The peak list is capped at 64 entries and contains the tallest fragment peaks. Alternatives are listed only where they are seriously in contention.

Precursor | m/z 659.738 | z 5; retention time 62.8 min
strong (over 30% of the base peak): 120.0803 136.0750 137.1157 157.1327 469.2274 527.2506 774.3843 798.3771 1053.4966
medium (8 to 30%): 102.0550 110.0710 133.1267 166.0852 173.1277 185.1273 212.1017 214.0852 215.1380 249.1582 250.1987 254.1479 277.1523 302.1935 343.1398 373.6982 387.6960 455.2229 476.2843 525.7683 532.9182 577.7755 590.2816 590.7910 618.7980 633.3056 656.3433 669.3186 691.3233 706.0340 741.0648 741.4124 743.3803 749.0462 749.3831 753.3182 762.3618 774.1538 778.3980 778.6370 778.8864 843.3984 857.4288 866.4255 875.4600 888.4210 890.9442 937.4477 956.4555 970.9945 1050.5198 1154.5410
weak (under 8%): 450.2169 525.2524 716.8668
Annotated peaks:
Imm-E	102.0550
Imm-H	110.0710
Imm-F	120.0803
Imm-Y	136.0750
a(2)	157.1327
y(1)	166.0852
b(2)	185.1273
internal-PN	212.1017
internal-TL	215.1380
b(3)-H2O	254.1479
y(2)-NH3	277.1523
b(7)(2+)	387.6960
b(8)(2+)	469.2274
b(9)(2+)	525.7683
b(10)(2+)	590.2816
b(11)(2+)	618.7980
b(12)(2+)	669.3186
y(19)(3+)	706.0340
b(13)-H2O(2+)	716.8668
y(20)(3+)	749.0462
y(20)(3+)+i	749.3831
b(7)	774.3843
y(15)(2+)	866.4255
b(8)	937.4477
y(17)-NH3(2+)	970.9945
b(9)	1050.5198
Putative peptide: ALSDHHIYLEGTLLKPNM(ox)VTPGHAC(cam)TQKF
Assignment confidence: fairly confident, 90%
Competing matches: none
Monoisotopic mass: 3293.6325 Da | Cleavages seen: 9 of 28 | Protein: Fructose-bisphosphate aldolase A (ALDOA, P04075) | Organism: Homo sapiens | Precursor neutral mass: 3293.654 Da | Residues whose order the peaks leave open: A1-L2, S3-I7, K15-K28

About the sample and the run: The specimen is from Homo sapiens. Experimental condition: extract: whole proteome; method: triplex SILAC (light/medium/heavy), basic reversed-phase fractionation, Q Exactive; silac mix: light lenalidomide 1 uM, medium lenalidomide 10 uM, heavy DMSO; fraction: 21. Ions fragmented via HCD.